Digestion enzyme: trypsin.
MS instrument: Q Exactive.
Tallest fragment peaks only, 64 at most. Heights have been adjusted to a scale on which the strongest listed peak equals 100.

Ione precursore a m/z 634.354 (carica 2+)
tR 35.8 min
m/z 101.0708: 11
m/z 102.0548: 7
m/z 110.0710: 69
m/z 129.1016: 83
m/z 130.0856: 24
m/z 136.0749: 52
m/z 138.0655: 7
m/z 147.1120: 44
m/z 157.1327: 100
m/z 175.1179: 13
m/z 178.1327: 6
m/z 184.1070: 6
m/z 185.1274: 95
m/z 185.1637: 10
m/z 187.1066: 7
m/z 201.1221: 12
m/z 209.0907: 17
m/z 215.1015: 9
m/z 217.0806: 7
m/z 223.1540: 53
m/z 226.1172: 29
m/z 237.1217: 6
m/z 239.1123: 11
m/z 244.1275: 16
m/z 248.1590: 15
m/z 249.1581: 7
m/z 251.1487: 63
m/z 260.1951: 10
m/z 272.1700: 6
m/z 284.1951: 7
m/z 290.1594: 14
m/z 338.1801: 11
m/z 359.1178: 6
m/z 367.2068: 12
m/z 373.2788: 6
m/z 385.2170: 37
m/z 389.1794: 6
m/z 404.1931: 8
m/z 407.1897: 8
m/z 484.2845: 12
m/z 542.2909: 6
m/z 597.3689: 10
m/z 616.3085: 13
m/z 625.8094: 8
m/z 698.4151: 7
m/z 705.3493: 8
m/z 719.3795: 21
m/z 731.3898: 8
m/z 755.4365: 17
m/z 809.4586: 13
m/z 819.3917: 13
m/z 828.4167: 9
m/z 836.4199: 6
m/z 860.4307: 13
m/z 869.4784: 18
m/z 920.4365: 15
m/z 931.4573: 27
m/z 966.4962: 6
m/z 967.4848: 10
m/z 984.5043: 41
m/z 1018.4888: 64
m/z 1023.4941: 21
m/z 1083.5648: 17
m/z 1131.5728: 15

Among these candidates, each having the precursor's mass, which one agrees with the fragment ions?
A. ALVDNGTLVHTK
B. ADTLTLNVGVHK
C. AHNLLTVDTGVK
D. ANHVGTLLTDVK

A, that is, ALVDNGTLVHTK.

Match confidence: very high
Ions assigned: imm(H) (110.0710), y1-H2O (129.1016), y1-NH3 (130.0856), y1 (147.1120), a2 (157.1327), b2 (185.1274), internal VD-CO (187.1066), internal VD (215.1015), internal HT (239.1123), y2 (248.1590), b3 (284.1951), y3-H2O (367.2068), y3 (385.2170), y4 (484.2845), y10++ (542.2909), y5 (597.3689), y6 (698.4151), y7 (755.4365), y8 (869.4784), y9-H2O (966.4962), y9-NH3 (967.4848), y9 (984.5043), y10 (1083.5648)
Likely co-fragmented peptide: HLSPDGQYVPR/2 at m/z 634.82, with y1 (175.1179), b2 (251.1487), y2 (272.1700), b3 (338.1801), y6 (719.3795), y8 (931.4573), y9 (1018.4888), y10 (1131.5728)